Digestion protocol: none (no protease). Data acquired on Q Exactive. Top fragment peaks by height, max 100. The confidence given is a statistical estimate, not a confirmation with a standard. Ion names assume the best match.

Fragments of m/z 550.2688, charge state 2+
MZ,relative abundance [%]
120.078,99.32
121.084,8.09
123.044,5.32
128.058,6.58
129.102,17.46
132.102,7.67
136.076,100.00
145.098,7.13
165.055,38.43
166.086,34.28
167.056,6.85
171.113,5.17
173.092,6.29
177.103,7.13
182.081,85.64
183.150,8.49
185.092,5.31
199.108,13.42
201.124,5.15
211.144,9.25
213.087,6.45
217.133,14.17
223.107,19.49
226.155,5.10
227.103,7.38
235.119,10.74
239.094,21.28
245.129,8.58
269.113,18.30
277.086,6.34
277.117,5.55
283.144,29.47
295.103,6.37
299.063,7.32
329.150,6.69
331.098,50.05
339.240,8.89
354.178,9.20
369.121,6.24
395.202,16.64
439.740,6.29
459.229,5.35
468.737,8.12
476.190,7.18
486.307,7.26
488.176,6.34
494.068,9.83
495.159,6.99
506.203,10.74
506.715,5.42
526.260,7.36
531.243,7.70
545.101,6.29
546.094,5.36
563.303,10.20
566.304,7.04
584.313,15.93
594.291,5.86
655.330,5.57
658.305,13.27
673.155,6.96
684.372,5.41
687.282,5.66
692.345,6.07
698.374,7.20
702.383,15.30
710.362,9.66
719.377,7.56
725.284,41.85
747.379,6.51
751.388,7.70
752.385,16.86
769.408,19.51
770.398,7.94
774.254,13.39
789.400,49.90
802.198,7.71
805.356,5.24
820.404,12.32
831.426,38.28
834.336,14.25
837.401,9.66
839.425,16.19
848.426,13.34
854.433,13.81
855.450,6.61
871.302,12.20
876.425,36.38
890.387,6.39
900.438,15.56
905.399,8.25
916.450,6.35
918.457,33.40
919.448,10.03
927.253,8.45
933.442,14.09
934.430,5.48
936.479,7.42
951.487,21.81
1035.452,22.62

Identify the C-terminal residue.
Tyrosine (Y).

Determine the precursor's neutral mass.
1098.523 Da [(m/z − 1.00728) × 2].

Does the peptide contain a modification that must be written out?
The answer is no.

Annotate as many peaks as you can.
136.076 Y immonium
182.081 y1+
226.155 b2+
269.113 y2+
339.240 b3+
486.307 b4+
684.372 b6-H2O+
702.383 b6+
831.426 b7+
900.438 b8-H2O+
918.457 b8+

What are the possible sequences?
KPIFTDESY
Confidence: very strong

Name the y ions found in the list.
y1 and y2.